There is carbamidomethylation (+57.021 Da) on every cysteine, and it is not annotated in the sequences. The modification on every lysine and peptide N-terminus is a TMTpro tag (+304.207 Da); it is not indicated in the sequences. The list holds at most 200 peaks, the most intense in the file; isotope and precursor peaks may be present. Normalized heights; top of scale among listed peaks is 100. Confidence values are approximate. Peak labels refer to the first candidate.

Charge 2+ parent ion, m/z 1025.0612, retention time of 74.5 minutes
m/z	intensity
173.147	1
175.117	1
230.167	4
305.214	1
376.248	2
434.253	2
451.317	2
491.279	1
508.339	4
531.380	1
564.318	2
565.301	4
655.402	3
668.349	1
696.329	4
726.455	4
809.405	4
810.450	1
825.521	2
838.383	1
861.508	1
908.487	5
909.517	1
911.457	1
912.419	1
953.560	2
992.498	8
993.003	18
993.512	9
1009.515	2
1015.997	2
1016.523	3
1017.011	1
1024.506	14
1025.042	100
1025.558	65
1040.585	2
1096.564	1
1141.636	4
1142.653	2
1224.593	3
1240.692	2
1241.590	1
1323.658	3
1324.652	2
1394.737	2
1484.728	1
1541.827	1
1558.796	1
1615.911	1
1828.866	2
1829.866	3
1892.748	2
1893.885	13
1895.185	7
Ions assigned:
305.214 → cleaved tag
434.253 → b1
451.317 → y1
508.339 → y2
565.301 → b2
655.402 → y3
668.349 → a3
696.329 → b3
726.455 → y4
809.405 → b4
825.521 → y5
908.487 → b5
953.560 → y7
1009.515 → b6
1040.585 → y8
1096.564 → b7
1141.636 → y9
1240.692 → y10
1394.737 → b11
1541.827 → b12
1615.911 → y13
Leading candidate: EMMLVTSGAVAFGK (99%)
PTMs: only the fixed ones
Elemental formula: C79[13C]14H155N17[15N]4O25S2
Calculated mass: 2048.1296 Da
Error: -10.6 ppm
Cleavages seen: 12 of 13
Residues the ladder does not order: G8-A9

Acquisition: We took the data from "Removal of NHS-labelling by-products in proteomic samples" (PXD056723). The study covers Homo sapiens and Bos taurus. Sample conditions: strain: Expi293; material: cell line tryptic peptides; treatment: Tris quench. Proteolysis: trypsin. Note that the data were acquired on Orbitrap Ascend with HCD fragmentation.